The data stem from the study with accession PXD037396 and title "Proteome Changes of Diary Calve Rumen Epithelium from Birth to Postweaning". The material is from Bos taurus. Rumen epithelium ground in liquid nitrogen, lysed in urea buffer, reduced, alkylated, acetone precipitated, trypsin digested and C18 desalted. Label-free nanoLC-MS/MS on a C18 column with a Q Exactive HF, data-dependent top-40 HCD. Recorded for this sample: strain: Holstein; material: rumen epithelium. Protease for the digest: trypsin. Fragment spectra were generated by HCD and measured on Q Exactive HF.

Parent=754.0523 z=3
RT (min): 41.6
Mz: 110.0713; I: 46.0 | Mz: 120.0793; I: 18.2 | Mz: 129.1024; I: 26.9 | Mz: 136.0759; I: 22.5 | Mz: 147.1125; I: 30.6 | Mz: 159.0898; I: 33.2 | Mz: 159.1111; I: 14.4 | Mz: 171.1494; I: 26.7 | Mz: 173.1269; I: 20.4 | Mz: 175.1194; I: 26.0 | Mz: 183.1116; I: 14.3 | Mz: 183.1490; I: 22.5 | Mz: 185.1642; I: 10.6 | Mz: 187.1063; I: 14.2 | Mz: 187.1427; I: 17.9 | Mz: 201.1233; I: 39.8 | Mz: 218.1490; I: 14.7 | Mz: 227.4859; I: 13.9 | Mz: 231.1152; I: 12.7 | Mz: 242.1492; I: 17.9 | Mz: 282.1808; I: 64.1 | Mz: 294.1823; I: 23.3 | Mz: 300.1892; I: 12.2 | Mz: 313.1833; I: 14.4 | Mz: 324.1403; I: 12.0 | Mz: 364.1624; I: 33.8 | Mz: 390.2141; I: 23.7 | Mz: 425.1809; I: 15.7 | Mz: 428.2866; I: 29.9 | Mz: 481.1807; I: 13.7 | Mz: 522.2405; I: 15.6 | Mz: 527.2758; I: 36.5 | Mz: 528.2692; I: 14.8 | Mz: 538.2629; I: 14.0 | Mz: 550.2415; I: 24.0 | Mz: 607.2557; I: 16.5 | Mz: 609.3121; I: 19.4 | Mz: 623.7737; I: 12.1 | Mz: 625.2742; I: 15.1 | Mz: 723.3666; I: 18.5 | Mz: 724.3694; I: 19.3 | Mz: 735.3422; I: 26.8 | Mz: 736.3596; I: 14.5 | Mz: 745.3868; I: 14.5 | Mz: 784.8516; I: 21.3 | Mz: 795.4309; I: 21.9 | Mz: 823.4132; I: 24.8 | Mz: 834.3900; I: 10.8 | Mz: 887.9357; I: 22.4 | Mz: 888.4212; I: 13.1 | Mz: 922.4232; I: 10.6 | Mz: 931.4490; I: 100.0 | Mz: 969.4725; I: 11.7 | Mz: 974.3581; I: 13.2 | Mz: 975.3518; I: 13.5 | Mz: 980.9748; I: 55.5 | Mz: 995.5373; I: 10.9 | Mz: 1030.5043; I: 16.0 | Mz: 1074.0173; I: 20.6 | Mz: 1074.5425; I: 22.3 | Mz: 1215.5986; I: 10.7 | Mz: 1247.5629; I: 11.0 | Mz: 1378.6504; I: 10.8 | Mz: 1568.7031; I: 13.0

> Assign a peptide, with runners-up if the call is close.
* LSVVSEGESHLLREDSEVFK | 99%

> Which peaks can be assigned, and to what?
m/z 110.0713: H immonium
m/z 120.0793: F immonium
m/z 129.1024: y1-H2O
m/z 147.1125: y1
m/z 173.1269: a2
m/z 183.1116: b2-H2O
m/z 201.1233: b2
m/z 282.1808: b3-H2O
m/z 294.1823: y2
m/z 300.1892: b3
m/z 609.3121: y5
m/z 823.4132: y14^2
m/z 887.9357: y15^2
m/z 888.4212: b9
m/z 922.4232: y16-H2O^2
m/z 931.4490: y16^2
m/z 980.9748: y17^2
m/z 1030.5043: y18^2
m/z 1074.0173: y19^2

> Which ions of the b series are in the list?
b2, b3 and b9.

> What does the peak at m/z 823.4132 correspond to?
m/z 823.4132, ion y14^2, the last 14 residues (GESHLLREDSEVFK), charge 2+.

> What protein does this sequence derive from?
PDZ and LIM domain protein 2 (PDLIM2, Q3T0C8), residues 201 to 220.